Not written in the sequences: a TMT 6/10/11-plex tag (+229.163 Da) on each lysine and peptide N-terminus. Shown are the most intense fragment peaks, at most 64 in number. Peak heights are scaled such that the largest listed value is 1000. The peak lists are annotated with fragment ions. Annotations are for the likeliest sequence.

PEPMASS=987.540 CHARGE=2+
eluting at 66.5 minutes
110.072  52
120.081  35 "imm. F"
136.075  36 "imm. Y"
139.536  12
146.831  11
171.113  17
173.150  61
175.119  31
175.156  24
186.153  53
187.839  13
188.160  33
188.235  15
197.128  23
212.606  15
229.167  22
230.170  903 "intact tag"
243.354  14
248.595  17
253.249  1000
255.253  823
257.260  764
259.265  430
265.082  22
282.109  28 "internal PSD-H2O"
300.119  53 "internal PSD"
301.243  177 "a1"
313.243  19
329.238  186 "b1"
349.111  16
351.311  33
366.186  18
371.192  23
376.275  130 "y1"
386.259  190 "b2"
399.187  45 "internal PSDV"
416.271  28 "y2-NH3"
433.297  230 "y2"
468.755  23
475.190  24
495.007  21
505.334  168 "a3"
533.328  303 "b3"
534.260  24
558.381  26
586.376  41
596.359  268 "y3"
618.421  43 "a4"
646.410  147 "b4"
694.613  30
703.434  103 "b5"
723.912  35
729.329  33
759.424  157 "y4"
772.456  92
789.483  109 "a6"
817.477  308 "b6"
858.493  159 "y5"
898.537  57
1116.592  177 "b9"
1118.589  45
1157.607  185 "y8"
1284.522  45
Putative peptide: VGFLGNPSDVYYGK
Confidence: high
Chemical formula: C87[13C]8H142N18[15N]2O25; Theoretical neutral mass: 1973.0664 Da; Intensity explained: 51%; Bonds covered: 11 of 13; Measured neutral mass: 1973.065 Da; Residues whose order the peaks leave open: P7-D9

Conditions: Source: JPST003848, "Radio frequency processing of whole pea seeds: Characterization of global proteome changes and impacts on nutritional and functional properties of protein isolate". Material from Lathyrus oleraceus subsp. oleraceus was analysed. enzyme=trypsin. Which instrument? Q Exactive.